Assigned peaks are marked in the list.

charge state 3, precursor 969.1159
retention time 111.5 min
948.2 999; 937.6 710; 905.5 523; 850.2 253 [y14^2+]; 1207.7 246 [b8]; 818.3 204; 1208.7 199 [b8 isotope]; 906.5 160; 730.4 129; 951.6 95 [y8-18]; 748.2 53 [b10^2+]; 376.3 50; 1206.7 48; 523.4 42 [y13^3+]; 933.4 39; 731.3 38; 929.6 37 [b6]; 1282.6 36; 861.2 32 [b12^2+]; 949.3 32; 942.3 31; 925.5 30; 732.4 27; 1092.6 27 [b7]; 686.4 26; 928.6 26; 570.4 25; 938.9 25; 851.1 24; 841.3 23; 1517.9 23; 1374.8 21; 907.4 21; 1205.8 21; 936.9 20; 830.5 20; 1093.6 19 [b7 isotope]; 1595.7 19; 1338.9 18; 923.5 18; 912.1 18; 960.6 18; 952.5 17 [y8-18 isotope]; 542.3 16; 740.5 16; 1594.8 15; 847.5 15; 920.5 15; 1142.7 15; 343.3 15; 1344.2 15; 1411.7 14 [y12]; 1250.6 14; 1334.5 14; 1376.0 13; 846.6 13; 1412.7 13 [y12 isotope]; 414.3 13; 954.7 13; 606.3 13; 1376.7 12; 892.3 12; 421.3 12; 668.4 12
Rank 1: [+229.1629]-LAQC[+57.0215]QVYDMRPETDPQSM[+15.9949]FGMR - 0.50; else [+229.1629]-LAQC[+57.0215]QVYDMRPETDPQSMFGM[+15.9949]R - 0.40

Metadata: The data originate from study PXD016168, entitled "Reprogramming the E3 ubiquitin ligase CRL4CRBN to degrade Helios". The biological source of the sample is Homo sapiens. The sample: run type: fraction series; strain: Jurkat; material: cells; health: T-cell acute lymphoblastic leukemia cell line; time: 4 hours; tmt channels: vehicle (DMSO) x3, ALV1 1 µM, ALV2 1 µM; fraction: 15. Protease used: trypsin. The instrument in this experiment was Orbitrap Fusion Lumos; ions were fragmented by CID. Fragment m/z values are accurate only to about 0.5.